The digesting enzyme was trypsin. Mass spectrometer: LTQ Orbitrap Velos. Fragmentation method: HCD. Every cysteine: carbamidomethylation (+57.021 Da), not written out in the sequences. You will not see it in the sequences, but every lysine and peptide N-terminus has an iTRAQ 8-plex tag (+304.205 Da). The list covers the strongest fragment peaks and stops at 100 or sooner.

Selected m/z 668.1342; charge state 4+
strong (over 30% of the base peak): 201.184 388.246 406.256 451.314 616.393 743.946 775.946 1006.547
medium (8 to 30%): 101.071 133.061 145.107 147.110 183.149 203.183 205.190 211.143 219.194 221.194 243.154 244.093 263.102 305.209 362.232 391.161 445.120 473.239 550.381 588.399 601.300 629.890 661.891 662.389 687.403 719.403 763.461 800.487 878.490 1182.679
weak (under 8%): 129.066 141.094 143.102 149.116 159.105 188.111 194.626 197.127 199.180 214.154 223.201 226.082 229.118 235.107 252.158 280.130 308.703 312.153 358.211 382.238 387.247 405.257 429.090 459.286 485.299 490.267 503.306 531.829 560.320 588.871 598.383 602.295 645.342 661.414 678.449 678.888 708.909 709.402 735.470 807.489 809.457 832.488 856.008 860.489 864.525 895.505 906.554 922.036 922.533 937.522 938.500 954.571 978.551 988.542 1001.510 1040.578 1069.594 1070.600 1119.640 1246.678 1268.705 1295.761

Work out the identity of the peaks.
ion	m/z
y1	451.31
y2	550.38
y3	678.45
y4	807.49
y5	906.55
y6++	531.83
y8++	661.89
y9++	719.40
y10++	775.95
y11++	832.49
b1	406.26
b2	503.31
b3	616.39
b4	763.46
b5	878.49
b6	1006.55
b7	1119.64
y3-NH3	661.41
y8-CH4SO++	629.89
y9-CH4SO++	687.40
y10-CH4SO++	743.95
y11-CH4SO++	800.49
b2-H2O	485.30
b3-H2O	598.38
b5-H2O	860.49
b6-H2O	988.54
a3	588.40
a4	735.47
a6	978.55
internal-PLF	358.21
internal-FDQ	391.16
internal-PLFD	473.24
internal-PLFDQ	601.30
Q immonium	101.07
tag ion	305.21
internal-PLFDQ isotope	602.30
y8++ isotope	662.39

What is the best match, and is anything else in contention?
TPLFDQIIDM(ox)LRVEQVK
Probability: 99%

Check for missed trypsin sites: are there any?
Cleavage was missed after R12, for a total of 1.

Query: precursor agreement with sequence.
Calc. m/z 668.1344, error -0.2 ppm.

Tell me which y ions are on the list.
y1, y2, y3, y4, y5, y6, y8, y9, y10 and y11.

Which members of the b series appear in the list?
b1, b2, b3, b4, b5, b6 and b7.